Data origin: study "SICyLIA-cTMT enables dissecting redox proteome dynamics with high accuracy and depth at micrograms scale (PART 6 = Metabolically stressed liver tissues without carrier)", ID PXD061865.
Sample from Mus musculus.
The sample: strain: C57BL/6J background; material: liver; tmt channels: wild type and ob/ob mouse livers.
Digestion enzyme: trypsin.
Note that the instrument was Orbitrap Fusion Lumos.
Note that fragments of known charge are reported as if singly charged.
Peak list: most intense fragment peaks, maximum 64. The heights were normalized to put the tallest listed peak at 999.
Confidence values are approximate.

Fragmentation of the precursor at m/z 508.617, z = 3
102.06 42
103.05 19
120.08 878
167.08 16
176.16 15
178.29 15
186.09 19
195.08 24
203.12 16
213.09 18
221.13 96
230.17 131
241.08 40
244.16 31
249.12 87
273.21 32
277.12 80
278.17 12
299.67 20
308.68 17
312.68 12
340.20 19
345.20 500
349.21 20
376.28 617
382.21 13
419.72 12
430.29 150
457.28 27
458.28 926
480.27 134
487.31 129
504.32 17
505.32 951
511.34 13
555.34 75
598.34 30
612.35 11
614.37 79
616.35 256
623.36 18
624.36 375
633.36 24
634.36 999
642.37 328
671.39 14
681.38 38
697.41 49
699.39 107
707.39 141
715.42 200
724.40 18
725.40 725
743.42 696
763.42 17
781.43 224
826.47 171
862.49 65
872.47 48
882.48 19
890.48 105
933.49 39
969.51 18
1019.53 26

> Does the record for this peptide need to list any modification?
Yes. Mods: a TMT 6/10/11-plex tag on the N-terminus and a TMT 6/10/11-plex tag on K9.

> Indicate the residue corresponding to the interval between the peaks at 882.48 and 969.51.
The difference is 87.03, which corresponds to serine (S), residue mass 87.03.

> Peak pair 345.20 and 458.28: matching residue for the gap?
Difference 113.08, in line with leucine or isoleucine (L/I) (residue mass 113.08).

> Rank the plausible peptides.
[+229.1629]-DLPSTFEEK[+229.1629]
Estimated probability: 99%

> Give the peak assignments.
{"634.36": "y3", "505.32": "y2", "458.28": "b2", "120.08": "Imm-F", "725.40": "b5-H2O", "743.42": "b5", "376.28": "y1", "345.20": "b1", "624.36": "b4-H2O", "642.37": "b4", "616.35": "y3-H2O", "781.43": "y4", "715.42": "a5", "430.29": "a2", "230.17": "intact tag", "487.31": "y2-H2O", "890.48": "b6", "221.13": "int(TF-CO)", "249.12": "int(TF)", "277.12": "int(FE)", "614.37": "a4", "555.34": "b3", "862.49": "a6", "872.47": "b6-H2O", "102.06": "Imm-E", "244.16": "y2-H2O++", "1019.53": "b7", "882.48": "y5", "969.51": "y6", "308.68": "y3-H2O++", "763.42": "y4-H2O", "382.21": "y4-H2O++"}

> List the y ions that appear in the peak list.
y1, y2, y3, y4, y5 and y6.